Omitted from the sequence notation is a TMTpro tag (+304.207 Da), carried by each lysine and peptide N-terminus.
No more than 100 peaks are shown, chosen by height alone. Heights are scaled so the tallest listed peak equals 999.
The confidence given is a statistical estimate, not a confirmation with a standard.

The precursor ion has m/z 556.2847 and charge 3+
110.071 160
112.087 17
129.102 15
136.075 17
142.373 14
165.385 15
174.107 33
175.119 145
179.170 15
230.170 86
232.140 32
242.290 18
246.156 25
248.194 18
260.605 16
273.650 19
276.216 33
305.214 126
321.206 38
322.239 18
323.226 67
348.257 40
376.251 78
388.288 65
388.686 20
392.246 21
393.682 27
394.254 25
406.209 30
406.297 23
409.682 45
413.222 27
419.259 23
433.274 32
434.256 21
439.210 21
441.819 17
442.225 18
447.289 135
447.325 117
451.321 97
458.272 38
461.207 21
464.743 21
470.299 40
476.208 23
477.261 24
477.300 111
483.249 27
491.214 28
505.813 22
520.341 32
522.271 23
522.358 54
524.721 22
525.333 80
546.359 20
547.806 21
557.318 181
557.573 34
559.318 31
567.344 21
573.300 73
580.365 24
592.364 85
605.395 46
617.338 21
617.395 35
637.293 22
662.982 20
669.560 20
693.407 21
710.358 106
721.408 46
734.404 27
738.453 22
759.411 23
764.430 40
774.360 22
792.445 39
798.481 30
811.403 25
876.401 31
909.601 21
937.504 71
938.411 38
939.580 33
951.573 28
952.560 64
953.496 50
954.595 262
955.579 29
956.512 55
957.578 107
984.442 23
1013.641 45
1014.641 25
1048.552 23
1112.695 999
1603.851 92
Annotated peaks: 175.119 = y(1)+ +R, 522.271 = y(4)+ +M[Oxidation]VT, 637.293 = y(5)+ +D, 774.360 = y(6)+ +H, 392.246 = b(1)+ +S, 592.364 = b(3)+ +SL, 721.408 = b(4)+ +E, 792.445 = b(5)+ +A, 573.300 = b(8)++ +THD, 458.272 = y(4)-CH4SO+, 710.358 = y(6)-CH4SO+, 811.403 = y(7)-CH4SO+, 693.407 = a(4)+, 110.071 = immonium H, 112.087 = immonium R-NH3, 305.214 = whole tag
Ranking:
  SSLEATHDM[Oxidation]VTR, probable, 90%
Modifications: oxidation on M9; Explained intensity: 18%; Measured neutral mass: 1665.832 Da; Order taken from the database: S2-L3, M9-T11

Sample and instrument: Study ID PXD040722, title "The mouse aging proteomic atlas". The sample was sourced from Mus musculus. Sample conditions: strain: C57BL/6J; genotype: wild type; mixed in run: ages 6, 15, 24 and 30 months. The proteins were cleaved with trypsin. The spectra were recorded on Orbitrap Fusion Lumos.